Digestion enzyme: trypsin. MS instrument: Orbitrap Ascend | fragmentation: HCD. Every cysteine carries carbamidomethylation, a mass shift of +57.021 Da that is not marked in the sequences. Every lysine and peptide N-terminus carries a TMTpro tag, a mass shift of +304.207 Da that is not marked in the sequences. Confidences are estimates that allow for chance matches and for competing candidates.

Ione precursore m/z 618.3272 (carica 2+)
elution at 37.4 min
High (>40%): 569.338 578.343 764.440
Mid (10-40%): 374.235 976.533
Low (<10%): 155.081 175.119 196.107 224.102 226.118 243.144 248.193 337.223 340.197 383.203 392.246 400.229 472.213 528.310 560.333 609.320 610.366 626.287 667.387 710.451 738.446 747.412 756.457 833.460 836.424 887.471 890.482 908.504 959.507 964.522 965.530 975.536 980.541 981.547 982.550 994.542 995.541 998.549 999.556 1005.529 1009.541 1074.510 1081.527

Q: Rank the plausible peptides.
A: S[+79.9663]PGPLPGAR, very strong

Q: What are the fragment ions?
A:
155.081,int. PG
175.119,y1
226.118,int. PGA
383.203,y4-17
400.229,y4
472.213,b1
528.310,b3-98
569.338,p-98^2
609.320,p-18^2
610.366,y6
626.287,b3
667.387,y7
738.446,b5-98
747.412,y8-17
764.440,y8
836.424,b5

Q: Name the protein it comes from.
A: Insulin gene enhancer protein ISL-2 (ISL2, Q96A47), residues 157 to 165.